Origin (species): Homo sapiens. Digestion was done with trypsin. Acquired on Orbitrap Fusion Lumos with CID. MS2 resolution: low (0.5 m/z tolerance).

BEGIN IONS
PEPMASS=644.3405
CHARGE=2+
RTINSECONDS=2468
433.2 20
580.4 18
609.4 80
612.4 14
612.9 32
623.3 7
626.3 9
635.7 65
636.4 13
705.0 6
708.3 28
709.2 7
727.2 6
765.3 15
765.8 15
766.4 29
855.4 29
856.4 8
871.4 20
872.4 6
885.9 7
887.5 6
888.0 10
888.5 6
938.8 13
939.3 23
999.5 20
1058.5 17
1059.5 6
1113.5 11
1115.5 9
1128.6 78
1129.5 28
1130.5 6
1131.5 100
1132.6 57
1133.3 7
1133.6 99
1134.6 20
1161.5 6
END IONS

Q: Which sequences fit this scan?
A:
#1 (tmtpro)-QFQYQNR [99%]

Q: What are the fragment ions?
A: {"433.2": "b1", "580.4": "b2 or y4", "635.7": "precursor-H2O 2+", "708.3": "y5 or b3", "855.4": "y6", "856.4": "y6 iso1", "871.4": "b4", "872.4": "b4 iso1", "999.5": "b5", "1113.5": "b6"}